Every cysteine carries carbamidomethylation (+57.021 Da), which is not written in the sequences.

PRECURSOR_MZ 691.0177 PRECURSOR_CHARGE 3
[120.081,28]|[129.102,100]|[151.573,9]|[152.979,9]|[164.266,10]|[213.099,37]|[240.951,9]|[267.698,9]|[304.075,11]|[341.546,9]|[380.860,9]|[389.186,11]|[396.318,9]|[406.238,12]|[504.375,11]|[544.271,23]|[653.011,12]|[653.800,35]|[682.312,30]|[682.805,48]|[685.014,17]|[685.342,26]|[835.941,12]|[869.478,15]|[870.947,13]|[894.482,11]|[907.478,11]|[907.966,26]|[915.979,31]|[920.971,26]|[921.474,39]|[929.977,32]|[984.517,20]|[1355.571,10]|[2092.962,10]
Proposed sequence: DKIRQLDDTANRLMSTHG, probability 0.60; something unlisted, probability 0.40
Assignments: 213.099 -> y(2), 544.271 -> y(10)^2, 869.478 -> b(7), 984.517 -> b(8), 835.941 -> b(14)^2, 929.977 -> b(16)^2, 870.947 -> b(15)-NH3^2, 920.971 -> b(16)-H2O^2, 921.474 -> b(16)-NH3^2, 685.014 -> prec-H2O^3, 685.342 -> prec-NH3^3

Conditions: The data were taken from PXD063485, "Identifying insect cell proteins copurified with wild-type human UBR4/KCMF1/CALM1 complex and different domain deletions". Origin (species): Trichoplusia ni. Experimental condition: strain: High Five cells; material: purified recombinant human UBR4/KCMF1/CALM1 complex with copurified insect proteins; extract: HisTrap affinity and size-exclusion purification. Proteolysis was carried out with Asp-N. The peptide ions were fragmented by HCD; the mass spectrometer was Orbitrap Exploris 480.